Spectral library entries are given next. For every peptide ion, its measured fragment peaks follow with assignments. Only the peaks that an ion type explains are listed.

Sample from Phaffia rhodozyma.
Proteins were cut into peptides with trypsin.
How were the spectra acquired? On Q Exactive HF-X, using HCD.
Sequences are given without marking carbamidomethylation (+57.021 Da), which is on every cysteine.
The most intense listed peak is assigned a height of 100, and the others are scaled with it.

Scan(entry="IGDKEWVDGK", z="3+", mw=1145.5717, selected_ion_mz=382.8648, MZ=[129.102, 130.086, 147.113, 186.123, 204.134, 319.161, 418.229, 431.226, 517.251, 604.309, 733.352], I=[82, 100, 23, 13, 66, 28, 15, 19, 28, 24, 26], assignment=["y1-H2O+", "y1-NH3+", "y1+", "y2-H2O+", "y2+", "y3+", "y4+", "y7++", "y9++", "y5+", "y6+"])
Confidence in the match: secure

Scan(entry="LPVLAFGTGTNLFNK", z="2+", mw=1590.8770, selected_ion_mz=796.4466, MZ=[120.081, 129.102, 147.113, 169.133, 183.149, 185.165, 197.128, 200.140, 211.144, 213.160, 228.134, 261.156, 292.202, 310.212, 381.249, 395.301, 408.224, 423.296, 466.338, 494.333, 521.308, 528.317, 613.407, 635.351, 641.401, 739.903, 793.421, 894.468, 951.489, 1098.557, 1169.594, 1282.679, 1381.746], I=[13, 16, 9, 32, 28, 6, 44, 9, 68, 7, 12, 24, 6, 100, 47, 19, 17, 25, 11, 18, 8, 11, 5, 7, 5, 5, 16, 11, 48, 52, 46, 28, 12], assignment=["immonium F", "y1-H2O+", "y1+", "int(PV-CO)", "a2+", "int(VL-CO)", "int(PV)", "int(NL-CO)", "b2+", "int(VL)", "int(NL)", "y2+", "b3-H2O+", "b3+", "int(PVLA)", "a4+", "y3+", "b4+", "a5+", "b5+", "y4+", "int(PVLAF)", "a6+", "y5+", "b6+", "y14++", "y7+", "y8+", "y9+", "y10+", "y11+", "y12+", "y13+"])
Confidence in the match: secure

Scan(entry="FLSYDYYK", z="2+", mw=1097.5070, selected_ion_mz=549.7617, MZ=[120.081, 129.102, 130.086, 136.076, 147.113, 233.165, 261.159, 310.176, 366.129, 838.362, 951.447], I=[100, 28, 15, 18, 27, 62, 16, 22, 13, 46, 12], assignment=["immonium F", "y1-H2O+", "y1-NH3+", "immonium Y", "y1+", "a2+", "b2+", "y2+", "int(SYD)", "y6+", "y7+"])
Confidence in the match: secure